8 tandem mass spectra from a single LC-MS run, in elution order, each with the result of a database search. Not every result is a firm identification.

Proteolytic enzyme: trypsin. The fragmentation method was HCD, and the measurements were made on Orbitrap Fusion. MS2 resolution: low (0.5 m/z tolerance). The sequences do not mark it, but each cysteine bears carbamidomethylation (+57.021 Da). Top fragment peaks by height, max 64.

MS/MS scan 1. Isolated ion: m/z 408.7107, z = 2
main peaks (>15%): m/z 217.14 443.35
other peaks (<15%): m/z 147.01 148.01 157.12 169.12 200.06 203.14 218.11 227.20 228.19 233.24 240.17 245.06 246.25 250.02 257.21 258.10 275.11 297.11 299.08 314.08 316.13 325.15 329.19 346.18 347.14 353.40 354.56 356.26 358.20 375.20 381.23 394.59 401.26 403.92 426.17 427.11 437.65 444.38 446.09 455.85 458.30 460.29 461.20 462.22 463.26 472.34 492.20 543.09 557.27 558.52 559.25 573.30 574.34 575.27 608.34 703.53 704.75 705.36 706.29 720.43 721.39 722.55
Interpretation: not identified
Measured neutral mass: 815.407 Da

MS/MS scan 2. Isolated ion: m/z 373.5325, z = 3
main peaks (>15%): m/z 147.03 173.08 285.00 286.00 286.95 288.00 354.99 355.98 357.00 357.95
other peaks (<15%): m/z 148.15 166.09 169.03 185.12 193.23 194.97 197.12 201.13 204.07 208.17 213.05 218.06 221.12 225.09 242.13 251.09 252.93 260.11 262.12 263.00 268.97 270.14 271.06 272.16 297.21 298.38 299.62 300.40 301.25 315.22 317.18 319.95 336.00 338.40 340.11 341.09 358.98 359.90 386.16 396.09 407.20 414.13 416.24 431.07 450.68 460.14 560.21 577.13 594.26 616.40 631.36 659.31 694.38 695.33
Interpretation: SLSHDYGVLK (prob. 80%)
Measured neutral mass: 1117.576 Da
Fragment assignments:
173.08	a2
147.03	y1
260.11	y2
416.24	y4
694.38	y6
201.13	b2
242.13	y2-H2O
695.33	y6 iso1

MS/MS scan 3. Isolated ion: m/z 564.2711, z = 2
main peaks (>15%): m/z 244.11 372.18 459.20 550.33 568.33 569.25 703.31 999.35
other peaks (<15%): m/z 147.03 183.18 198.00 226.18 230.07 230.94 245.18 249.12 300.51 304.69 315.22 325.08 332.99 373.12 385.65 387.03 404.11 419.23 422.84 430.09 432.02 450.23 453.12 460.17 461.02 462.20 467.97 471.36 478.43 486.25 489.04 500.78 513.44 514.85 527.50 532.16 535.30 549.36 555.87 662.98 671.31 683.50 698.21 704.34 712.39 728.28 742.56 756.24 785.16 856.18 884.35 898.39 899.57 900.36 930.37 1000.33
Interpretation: GCPGMPGAVGPK (prob. 60%)
Measured neutral mass: 1126.528 Da
Fragment assignments:
244.11	y2
372.18	b4
147.03	y1
884.35	b10
226.18	y2-H2O
471.36	y5
756.24	y8
315.22	b3
728.28	b8
373.12	b4 iso1

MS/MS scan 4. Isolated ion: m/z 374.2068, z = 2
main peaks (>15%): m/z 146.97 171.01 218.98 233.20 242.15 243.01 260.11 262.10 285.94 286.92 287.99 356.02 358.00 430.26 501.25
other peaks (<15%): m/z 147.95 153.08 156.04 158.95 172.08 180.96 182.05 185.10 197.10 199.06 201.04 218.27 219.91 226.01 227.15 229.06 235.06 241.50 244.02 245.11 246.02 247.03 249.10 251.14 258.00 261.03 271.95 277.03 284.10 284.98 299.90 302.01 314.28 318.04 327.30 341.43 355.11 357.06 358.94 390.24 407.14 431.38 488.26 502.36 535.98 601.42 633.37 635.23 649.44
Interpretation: MEGIGLK (prob. 45%) or AVMEGIK (prob. 10%) or DMAGLLK (prob. 5%)
The evidence is split between these peptides.
Measured neutral mass: 746.399 Da
Fragment assignments for the leading candidate:
260.11	y2
242.15	y2-H2O
146.97	y1
233.20	a2
430.26	y4
488.26	b5
431.38	y4 iso1
318.04	b3

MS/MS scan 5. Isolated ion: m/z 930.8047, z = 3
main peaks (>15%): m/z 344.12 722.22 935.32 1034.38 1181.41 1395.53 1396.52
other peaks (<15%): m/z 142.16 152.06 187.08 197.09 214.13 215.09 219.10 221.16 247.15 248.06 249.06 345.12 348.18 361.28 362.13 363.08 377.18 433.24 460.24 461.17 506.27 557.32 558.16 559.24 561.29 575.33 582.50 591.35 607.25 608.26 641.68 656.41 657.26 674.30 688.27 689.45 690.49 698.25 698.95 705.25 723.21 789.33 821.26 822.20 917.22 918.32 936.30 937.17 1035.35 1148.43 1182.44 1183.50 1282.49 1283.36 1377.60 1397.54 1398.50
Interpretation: no reliable match
Measured neutral mass: 2789.392 Da

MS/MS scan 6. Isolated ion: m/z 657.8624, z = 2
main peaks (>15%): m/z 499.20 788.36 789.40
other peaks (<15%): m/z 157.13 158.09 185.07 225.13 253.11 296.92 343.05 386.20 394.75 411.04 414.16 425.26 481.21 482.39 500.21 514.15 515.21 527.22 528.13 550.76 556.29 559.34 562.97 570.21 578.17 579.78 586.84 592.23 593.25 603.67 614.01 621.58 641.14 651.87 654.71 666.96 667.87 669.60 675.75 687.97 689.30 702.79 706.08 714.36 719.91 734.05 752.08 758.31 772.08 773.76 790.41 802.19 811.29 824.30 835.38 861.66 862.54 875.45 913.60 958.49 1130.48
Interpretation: not identified
Measured neutral mass: 1313.710 Da

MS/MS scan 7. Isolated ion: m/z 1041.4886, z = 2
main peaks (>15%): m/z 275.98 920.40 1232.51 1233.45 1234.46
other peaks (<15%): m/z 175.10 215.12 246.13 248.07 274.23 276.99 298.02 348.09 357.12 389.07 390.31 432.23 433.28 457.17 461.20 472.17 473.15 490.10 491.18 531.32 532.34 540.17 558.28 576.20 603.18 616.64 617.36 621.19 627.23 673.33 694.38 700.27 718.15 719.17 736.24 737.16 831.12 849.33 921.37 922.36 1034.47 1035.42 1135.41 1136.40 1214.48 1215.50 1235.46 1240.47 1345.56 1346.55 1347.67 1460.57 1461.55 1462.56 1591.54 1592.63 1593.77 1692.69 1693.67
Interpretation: DCITMDLPTNPEYVSVAR as its M+1 isotope (prob. 90%)
Bond coverage: 14 of 17 | Measured neutral mass: 2080.963 Da (M+1 peak)
Fragment assignments:
1232.51	y11
1233.45	y11 iso1
920.40	y8
275.98	b2
472.17	b4-H2O
1460.57	y13
921.37	y8 iso1
490.10	b4
1345.56	y12
736.24	b6
389.07	b3
1461.55	y13 iso1
432.23	y4
1346.55	y12 iso1
718.15	b6-H2O
603.18	b5-H2O
531.32	y5
1692.69	y15
1135.41	y10
246.13	y2
1693.67	y15 iso1
694.38	y6
1034.47	y9
849.33	b7
831.12	b7-H2O
737.16	b6 iso1
1591.54	y14
1592.63	y14 iso1
433.28	y4 iso1
1215.50	y11-NH3
491.18	b4 iso1
719.17	b6-H2O iso1
1240.47	b11-H2O
473.15	b4-H2O iso1
1035.42	y9 iso1
1214.48	y11-H2O
673.33	y12^2
248.07	a2
621.19	b5
1136.40	y10 iso1
532.34	y5 iso1
175.10	y1

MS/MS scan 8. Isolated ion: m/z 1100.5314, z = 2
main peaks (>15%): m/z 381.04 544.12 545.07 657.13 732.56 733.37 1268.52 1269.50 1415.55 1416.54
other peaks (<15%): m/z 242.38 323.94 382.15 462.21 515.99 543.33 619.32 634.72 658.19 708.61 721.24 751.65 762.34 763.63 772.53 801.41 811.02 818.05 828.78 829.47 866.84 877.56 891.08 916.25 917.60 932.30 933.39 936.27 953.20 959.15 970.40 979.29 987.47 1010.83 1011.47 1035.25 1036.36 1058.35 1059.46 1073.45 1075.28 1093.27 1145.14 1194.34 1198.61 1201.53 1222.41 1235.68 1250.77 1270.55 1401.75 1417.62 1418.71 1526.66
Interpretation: none found
Measured neutral mass: 2199.048 Da